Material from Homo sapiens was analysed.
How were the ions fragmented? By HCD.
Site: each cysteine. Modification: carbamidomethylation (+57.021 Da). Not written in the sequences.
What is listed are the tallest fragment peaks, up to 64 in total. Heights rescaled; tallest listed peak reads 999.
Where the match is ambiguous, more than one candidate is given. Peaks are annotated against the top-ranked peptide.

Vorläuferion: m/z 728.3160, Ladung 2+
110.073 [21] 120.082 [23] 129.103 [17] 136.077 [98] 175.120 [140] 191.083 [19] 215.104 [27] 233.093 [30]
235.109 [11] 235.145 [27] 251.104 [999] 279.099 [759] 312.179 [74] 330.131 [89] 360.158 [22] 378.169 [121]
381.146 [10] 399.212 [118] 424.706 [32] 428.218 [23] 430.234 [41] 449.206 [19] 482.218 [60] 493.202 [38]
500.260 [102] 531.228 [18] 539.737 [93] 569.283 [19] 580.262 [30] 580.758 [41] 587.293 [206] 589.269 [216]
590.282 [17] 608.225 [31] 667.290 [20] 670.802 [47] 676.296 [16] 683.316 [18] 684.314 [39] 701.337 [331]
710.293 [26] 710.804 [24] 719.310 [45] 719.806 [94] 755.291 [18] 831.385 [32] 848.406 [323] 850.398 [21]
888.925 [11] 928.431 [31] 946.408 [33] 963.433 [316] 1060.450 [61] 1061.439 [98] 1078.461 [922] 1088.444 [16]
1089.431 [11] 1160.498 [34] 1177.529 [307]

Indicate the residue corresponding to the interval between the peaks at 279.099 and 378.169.
The distance between the peaks is 99.070, which fits the residue mass of valine (V), 99.068.

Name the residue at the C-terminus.
Arginine [R].

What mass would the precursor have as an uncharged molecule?
Neutral mass = 2 × (m/z − 1.00728) = 1454.617 Da.

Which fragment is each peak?
y1 +R (175.12), y2 +H (312.18), y3 +S (399.21), y4 +T (500.26), y5 +S (587.29), y6 +N (701.34), y7 +F (848.41), y7++ (424.71), y8 +D (963.43), y8++ (482.22), y9 +D (1078.46), y9++ (539.74), y10 +V (1177.53), y10++ (589.27), y11++ +Y (670.80), b2 +DY (279.10), b3 +V (378.17), b5 +DD (608.23), b6 +F (755.29), y5-H2O (569.28), y6-NH3 (684.31), y7-NH3 (831.39), y8-NH3 (946.41), y9-H2O (1060.45), y9-NH3 (1061.44), y10-NH3 (1160.50), y10-H2O++ (580.26), y10-NH3++ (580.76), b3-H2O (360.16), a2 (251.10), p-H2O++ (719.31), p-NH3++ (719.81), internal-VD (215.10), internal-VDD (330.13), imm. H (110.07), imm. F (120.08), imm. Y (136.08)

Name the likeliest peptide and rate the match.
DYVDDFNSTSHR - secure